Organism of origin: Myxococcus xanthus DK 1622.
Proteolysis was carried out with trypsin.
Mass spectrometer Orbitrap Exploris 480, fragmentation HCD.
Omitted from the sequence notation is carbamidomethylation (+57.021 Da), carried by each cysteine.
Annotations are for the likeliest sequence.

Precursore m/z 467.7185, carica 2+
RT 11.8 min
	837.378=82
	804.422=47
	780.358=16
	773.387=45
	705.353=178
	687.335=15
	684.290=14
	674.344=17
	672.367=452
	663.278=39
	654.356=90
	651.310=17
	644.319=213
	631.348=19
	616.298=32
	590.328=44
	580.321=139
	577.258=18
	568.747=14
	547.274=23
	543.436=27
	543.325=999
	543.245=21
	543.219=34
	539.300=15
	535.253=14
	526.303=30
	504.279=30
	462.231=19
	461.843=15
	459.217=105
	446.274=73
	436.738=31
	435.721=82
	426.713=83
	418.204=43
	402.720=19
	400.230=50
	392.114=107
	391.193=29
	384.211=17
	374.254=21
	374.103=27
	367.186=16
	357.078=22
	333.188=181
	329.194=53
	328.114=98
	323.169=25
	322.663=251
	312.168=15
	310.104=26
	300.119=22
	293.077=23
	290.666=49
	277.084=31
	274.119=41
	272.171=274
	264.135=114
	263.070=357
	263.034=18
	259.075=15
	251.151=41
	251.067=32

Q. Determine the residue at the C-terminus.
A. Arginine, i.e. R.

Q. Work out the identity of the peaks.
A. 333.188 y3, 446.274 y4, 543.325 y5, 672.367 y6, 263.070 b2, 392.114 b3, 526.303 y5-NH3, 654.356 y6-H2O, 328.114 b3-CH4SO, 374.103 b3-H2O, 435.721 parent-CH4SO++, 259.075 internal M[Oxidation]E-H2O, 277.084 internal M[Oxidation]E

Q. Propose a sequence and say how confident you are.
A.
* DM[Oxidation]EPIGTR (0.99)

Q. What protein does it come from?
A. Large ribosomal subunit protein uL14 (rplN, Q1D765), residues 90 to 97.

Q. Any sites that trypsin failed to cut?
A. There are none.